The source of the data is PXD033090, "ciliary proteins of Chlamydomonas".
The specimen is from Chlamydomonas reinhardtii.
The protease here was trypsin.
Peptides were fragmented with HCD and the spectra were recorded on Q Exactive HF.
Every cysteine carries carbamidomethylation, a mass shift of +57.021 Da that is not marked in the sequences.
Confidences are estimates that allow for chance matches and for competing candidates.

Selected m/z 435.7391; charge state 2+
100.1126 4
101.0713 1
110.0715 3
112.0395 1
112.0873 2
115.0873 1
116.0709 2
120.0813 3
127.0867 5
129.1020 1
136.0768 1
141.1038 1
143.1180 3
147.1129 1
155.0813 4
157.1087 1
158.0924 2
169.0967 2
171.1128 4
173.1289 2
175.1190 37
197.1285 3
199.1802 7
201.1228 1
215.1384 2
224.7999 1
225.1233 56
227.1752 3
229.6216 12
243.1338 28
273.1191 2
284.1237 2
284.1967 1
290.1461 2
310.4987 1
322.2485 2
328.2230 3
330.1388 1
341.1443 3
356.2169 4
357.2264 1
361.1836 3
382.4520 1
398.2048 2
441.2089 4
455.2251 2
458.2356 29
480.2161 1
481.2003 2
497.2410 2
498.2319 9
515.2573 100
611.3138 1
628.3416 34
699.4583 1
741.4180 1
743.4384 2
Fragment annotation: 175.1190 is y1 +R, 290.1461 is y2 +D, 361.1836 is y3 +A, 458.2356 is y4 +P, 229.6216 is y4++, 515.2573 is y5 +G, 628.3416 is y6 +L, 243.1338 is b2 +(ac)-SI, 356.2169 is b3 +L, 157.1087 is y1-H2O, 158.0924 is y1-NH3, 273.1191 is y2-NH3, 441.2089 is y4-NH3, 498.2319 is y5-NH3, 611.3138 is y6-NH3, 225.1233 is b2-H2O, 215.1384 is a2, 328.2230 is a3, 127.0867 is GP-CO internal, 141.1038 is PA-CO internal, 143.1180 is LG-CO internal, 155.0813 is GP internal, 169.0967 is PA internal, 171.1128 is LG internal, 199.1802 is IL-CO internal, 227.1752 is IL internal, 284.1237 is PAD internal, 284.1967 is ILG internal, 341.1443 is GPAD internal, 112.0873 is imm R-NH3
Leading candidate: (ac)-SILGPADR
Match confidence: 0.99
Elemental formula: C37H63N11O13
Theoretical neutral mass: 869.4607 Da
Precursor error: +3.4 ppm
Cleavages seen: 6 of 7
Protein match: Uncharacterized protein (CHLRE_03g200950v5, A8IXN7)
Position in protein: 2-9
Species: Chlamydomonas reinhardtii
Precursor neutral mass: 869.464 Da
Order not fixed by the main ion series: S1-I2